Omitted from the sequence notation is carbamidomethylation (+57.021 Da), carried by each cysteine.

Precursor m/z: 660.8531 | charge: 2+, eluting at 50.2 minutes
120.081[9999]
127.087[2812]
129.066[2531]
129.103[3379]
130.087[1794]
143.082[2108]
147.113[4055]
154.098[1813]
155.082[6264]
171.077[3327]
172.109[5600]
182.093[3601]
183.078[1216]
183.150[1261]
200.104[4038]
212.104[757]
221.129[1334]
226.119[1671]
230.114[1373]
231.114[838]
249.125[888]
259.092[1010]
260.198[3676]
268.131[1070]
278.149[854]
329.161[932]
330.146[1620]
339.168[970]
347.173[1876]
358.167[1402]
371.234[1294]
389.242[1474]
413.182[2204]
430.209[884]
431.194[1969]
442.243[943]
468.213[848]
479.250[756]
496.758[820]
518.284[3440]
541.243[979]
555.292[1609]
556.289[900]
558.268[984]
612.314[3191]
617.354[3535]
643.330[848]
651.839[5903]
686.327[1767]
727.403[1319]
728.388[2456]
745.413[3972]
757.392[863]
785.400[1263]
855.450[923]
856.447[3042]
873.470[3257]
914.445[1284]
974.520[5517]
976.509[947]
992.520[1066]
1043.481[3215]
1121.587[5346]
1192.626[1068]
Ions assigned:
* 147.113 = y(1)
* 260.198 = y(2)
* 389.242 = y(3)
* 518.284 = y(4)
* 617.354 = y(5)
* 745.413 = y(6)
* 873.470 = y(7)
* 974.520 = y(8)
* 1121.587 = y(9)
* 1192.626 = y(10)
* 200.104 = b(2)
* 347.173 = b(3)
* 129.103 = y(1)-H2O
* 130.087 = y(1)-NH3
* 371.234 = y(3)-H2O
* 727.403 = y(6)-H2O
* 728.388 = y(6)-NH3
* 856.447 = y(7)-NH3
* 479.250 = y(8)-NH3²⁺
* 182.093 = b(2)-H2O
* 183.078 = b(2)-NH3
* 329.161 = b(3)-H2O
* 330.146 = b(3)-NH3
* 430.209 = b(4)-H2O
* 431.194 = b(4)-NH3
* 558.268 = b(5)-H2O
* 686.327 = b(6)-H2O
* 785.400 = b(7)-H2O
* 914.445 = b(8)-H2O
* 1043.481 = b(9)-H2O
* 172.109 = a(2)
* 651.839 = precursor-H2O²⁺
* 212.104 = int. TQ-H2O
* 221.129 = int. FT-CO
* 230.114 = int. TQ
* 231.114 = int. FT-H2O
* 249.125 = int. FT
* 259.092 = int. EE
* 120.081 = immonium F
Assignment: QAFTQQVEELK [good]
Modifications: none
Formula: C58H93N15O20
Intensity explained: 71%
Cleavages seen: 10 of 10
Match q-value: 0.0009
Observed mass: 1319.692 Da
Stretches of unproven order: none

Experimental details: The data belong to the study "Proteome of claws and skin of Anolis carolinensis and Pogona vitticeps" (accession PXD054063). Species listed for the study: Anolis carolinensis and Pogona vitticeps. Conditions of this sample: material: back skin. Proteolysis was carried out with trypsin. Acquisition details: instrument Orbitrap Exploris 480, fragmentation HCD.